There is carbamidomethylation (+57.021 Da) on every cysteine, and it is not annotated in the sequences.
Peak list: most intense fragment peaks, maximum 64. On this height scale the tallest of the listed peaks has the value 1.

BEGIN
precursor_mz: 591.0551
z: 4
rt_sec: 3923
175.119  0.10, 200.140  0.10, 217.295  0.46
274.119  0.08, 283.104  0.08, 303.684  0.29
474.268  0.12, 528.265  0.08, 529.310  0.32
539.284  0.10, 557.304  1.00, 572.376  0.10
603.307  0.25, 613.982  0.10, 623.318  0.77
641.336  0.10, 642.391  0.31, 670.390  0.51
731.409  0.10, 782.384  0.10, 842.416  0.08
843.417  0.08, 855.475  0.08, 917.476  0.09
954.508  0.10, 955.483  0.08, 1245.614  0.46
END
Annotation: 557.30 -> b(5); 623.32 -> y(11)++; 670.39 -> b(6); 1245.61 -> y(11); 529.31 -> a(5); 642.39 -> a(6); 603.31 -> y(5); 474.27 -> y(4); 539.28 -> b(5)-H2O; 175.12 -> y(1); 782.38 -> y(14)++; 731.41 -> y(6); 917.48 -> y(7); 855.48 -> b(8); 274.12 -> int SW
Assignment: RLESAIQGNFPGSSWKEEIGR (confidence 99%)
PTMs: none | Precursor error: +1.7 ppm | Matched intensity: 73% | Cleavages seen: 10 of 20 | From protein: ATP-binding protein (SMU_683, Q8DV33) | Position in protein: 166-186 | Residues whose order the peaks leave open: R1-A5, N9-F10, P11-S14, E18-G20

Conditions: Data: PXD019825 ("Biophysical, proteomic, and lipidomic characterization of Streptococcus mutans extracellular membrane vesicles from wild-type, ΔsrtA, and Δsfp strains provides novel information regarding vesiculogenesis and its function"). Sample organism: Streptococcus mutans serotype C. Sample details: material: cytoplasmic membrane; medium: Terleckyj defined medium; genotype: wild type. The digesting enzyme was trypsin. Instrument of acquisition: Q Exactive HF.